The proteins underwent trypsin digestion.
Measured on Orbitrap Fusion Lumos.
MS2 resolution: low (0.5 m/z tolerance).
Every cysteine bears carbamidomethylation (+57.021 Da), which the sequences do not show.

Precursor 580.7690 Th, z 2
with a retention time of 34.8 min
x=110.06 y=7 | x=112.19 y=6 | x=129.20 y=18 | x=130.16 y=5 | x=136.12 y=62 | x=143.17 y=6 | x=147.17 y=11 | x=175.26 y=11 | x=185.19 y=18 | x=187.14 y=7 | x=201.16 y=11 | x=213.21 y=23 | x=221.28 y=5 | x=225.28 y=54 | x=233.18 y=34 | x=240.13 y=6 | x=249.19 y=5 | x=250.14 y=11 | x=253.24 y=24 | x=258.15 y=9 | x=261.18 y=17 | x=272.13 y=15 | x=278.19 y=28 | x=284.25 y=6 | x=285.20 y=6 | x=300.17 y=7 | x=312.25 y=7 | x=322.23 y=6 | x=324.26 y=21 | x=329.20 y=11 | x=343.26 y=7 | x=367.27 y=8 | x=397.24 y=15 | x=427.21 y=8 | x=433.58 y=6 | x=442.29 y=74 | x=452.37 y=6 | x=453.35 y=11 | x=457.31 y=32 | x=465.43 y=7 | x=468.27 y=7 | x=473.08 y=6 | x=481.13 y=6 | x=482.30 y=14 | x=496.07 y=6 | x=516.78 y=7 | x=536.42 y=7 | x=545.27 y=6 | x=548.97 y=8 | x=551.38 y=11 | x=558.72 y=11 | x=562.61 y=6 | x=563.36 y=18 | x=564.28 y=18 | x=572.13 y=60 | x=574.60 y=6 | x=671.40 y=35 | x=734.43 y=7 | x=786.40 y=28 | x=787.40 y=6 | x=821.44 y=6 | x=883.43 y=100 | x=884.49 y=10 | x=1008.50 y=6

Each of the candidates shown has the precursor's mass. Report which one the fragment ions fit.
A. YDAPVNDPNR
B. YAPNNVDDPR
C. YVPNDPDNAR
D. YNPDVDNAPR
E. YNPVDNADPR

Answer: D
Tally of matched b and y ions: 1 for A, 2 for B, 2 for C, 10 for D and 7 for E.

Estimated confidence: near certain, 99%
Assignments: y1 (175.26), a2 (250.14), b2-NH3 (261.18), y2 (272.13), b2 (278.19), y3 (343.26), y8 2+ (442.29), y4 (457.31), b4-NH3 (473.08), y6 (671.40), y7 (786.40), y7 isotope (787.40), y8 (883.43), y8 isotope (884.49)